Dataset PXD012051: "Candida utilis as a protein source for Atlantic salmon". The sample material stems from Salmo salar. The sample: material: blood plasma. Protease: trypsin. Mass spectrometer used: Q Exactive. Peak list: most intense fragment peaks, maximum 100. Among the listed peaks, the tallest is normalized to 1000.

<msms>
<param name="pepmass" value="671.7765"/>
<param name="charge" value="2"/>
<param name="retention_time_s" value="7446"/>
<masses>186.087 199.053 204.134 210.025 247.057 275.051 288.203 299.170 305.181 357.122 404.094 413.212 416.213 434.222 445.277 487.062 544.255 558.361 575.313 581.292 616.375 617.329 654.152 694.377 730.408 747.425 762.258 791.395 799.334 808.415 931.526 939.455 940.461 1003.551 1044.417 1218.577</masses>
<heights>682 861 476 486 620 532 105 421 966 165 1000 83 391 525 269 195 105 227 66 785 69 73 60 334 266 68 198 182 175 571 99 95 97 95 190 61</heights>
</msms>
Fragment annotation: {"y2+": 204.134, "y3+": 305.181, "y4+": 434.222, "y5+": 581.292, "y6+": 694.377, "y7+": 808.415, "y8+": 939.455, "b2+": 275.051, "b3+": 404.094, "b6+": 762.258, "y4-H2O+": 416.213, "y7-NH3+": 791.395, "a2+": 247.057, "y8+ isotope": 940.461}
Potential peptides:
1. C(pyrocam)MEMNLFETGK, probability 75%